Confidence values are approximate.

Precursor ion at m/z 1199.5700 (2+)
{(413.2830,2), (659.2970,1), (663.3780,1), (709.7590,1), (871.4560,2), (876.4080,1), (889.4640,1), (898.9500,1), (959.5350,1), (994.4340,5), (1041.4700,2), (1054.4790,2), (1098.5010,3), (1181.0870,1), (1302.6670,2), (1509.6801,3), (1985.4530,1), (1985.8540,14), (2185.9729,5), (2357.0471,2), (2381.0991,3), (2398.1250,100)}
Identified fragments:
  1054.48 y9
  1509.68 y13
  1985.85 y17
  2185.97 y19
  413.28 b4
  889.46 b8
  1041.47 y18-NH3^2
  871.46 b8-H2O
  2398.13 parent
Leading candidate: LVSIPSYEPQETDSLSQM(ox)ETK
Match probability: 60%
Lower-ranked matches: none

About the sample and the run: Derived from Homo sapiens. Biopsies lysed in HEN buffer with NBF-Cl; persulfidated proteins enriched (dimedone-based switch) or total proteome after methanol/chloroform precipitation; trypsin digestion, HLB desalting; nanoLC C18 gradient, timsTOF Pro 2 PASEF DDA; PEAKS Online. Experimental condition: material: esophageal biopsy. Proteins were cut into peptides with trypsin. Instrument used: timsTOF Pro 2.